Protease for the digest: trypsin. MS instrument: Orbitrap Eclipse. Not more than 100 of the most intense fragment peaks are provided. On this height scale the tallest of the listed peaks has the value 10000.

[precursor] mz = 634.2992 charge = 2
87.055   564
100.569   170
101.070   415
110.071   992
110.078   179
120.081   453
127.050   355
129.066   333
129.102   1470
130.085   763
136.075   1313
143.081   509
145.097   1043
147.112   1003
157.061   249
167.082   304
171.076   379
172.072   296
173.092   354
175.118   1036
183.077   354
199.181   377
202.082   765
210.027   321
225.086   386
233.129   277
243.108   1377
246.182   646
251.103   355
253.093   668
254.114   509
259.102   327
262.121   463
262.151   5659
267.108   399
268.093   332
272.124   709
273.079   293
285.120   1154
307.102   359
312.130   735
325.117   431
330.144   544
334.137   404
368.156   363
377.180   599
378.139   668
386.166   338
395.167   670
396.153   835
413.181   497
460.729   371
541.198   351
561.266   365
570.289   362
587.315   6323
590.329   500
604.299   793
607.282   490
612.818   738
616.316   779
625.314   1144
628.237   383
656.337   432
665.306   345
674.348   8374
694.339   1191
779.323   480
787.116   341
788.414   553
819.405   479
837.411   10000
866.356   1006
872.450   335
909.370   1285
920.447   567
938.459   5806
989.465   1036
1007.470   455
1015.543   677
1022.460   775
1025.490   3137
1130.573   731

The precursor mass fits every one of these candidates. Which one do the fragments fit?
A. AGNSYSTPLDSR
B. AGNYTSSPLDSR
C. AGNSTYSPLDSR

AGNSTYSPLDSR, candidate C.

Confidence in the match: 99%
Matched peaks:
87.055 → imm. N
101.070 → a2+
129.066 → b2+
136.075 → imm. Y
172.072 → int(GN)
175.118 → y1+
202.082 → int(NS)
243.108 → b3+
251.103 → int(YS)
259.102 → int(GNS)
262.151 → y2+
312.130 → b4-H2O+
330.144 → b4+
377.180 → y3+
413.181 → b5-H2O+
460.729 → y8-H2O++
561.266 → y10-H2O++
570.289 → y5-NH3+
587.315 → y5+
656.337 → y6-H2O+
674.348 → y6+
819.405 → y7-H2O+
837.411 → y7+
920.447 → y8-H2O+
938.459 → y8+
1025.490 → y9+